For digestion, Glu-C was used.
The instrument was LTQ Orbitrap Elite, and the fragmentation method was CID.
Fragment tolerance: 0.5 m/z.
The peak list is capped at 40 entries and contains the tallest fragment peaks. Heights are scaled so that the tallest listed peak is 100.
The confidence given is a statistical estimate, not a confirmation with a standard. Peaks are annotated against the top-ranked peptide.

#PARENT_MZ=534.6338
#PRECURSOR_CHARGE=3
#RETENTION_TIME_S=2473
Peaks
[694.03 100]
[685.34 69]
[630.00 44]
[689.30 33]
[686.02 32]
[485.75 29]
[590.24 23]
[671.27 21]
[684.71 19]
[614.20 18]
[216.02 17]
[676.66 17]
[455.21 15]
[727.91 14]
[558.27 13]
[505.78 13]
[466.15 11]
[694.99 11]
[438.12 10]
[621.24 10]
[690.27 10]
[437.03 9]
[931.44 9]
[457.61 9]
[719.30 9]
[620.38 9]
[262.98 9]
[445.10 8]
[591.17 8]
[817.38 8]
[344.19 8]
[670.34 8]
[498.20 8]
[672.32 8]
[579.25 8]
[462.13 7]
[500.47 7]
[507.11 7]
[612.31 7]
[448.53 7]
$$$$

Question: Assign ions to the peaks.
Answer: y2 +DE (262.98), y4 +AQ (462.13), y5 +K (590.24), y6 +V (689.30), y7 +K (817.38), y8 +N (931.44), y8(2+) (466.15), y10(2+) +LI (579.25), y11(2+) +T (630.00), y12(2+) +Q (694.03), y13(3+) +K (505.78), b2 +SK (216.02), b3 +Q (344.19), b5 +TL (558.27), b9(2+) (507.11), b12(2+) +KAQ (670.34), b13(2+) +D (727.91), b13(3+) (485.75), b4 or y4-NH3 (445.10), b6 or y6-H2O (671.27), y12-H2O(2+) or y12-NH3(2+) (685.34), y5+i (591.17), y6+i (690.27)

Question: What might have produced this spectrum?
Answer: SKQTLINKVKAQDE
P(correct): 99%